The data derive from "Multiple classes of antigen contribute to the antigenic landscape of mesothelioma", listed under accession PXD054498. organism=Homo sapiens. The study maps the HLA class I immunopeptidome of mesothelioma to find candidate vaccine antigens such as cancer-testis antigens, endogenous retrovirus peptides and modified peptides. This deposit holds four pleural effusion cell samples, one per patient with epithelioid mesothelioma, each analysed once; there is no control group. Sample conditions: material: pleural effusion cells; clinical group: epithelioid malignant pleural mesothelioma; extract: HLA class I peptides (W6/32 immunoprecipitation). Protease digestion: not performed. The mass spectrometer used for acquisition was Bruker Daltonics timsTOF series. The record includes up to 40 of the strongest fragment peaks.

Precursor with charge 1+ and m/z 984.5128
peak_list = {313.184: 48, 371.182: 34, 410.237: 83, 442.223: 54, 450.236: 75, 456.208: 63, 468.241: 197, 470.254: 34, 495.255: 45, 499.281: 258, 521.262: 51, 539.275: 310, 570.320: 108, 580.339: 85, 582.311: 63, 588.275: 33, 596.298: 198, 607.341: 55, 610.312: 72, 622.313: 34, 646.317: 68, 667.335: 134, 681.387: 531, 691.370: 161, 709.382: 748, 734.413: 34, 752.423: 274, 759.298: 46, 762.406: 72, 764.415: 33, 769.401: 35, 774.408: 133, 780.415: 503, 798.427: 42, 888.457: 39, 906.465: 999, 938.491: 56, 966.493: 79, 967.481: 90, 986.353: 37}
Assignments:
| m/z | ion |
|---|---|
| 313.18 | int. AGIA |
| 468.24 | b(4)+ |
| 521.26 | b(5)-H2O+ |
| 539.28 | b(5)+ |
| 596.30 | b(6)+ |
| 646.32 | y(6)+ |
| 681.39 | a(7)+ |
| 691.37 | b(7)-H2O+ |
| 709.38 | b(7)+ |
| 752.42 | a(8)+ |
| 762.41 | b(8)-H2O+ |
| 774.41 | y(7)+ |
| 780.42 | b(8)+ |
| 966.49 | precursor-H2O+ |
| 967.48 | precursor-NH3+ |
Shortlist:
1. (-17.03)-QVKEAGIAW (prob. 99%)
Calculated monoisotopic mass: 983.5076 Da
Precursor mass error: -2.1 ppm
Matched intensity: 58%
Backbone bonds with an ion: 7 of 8
Protein: Integrator complex subunit 1 (INTS1, Q8N201)
Observed mass: 983.506 Da
Residues whose order the peaks leave open: Q1-V2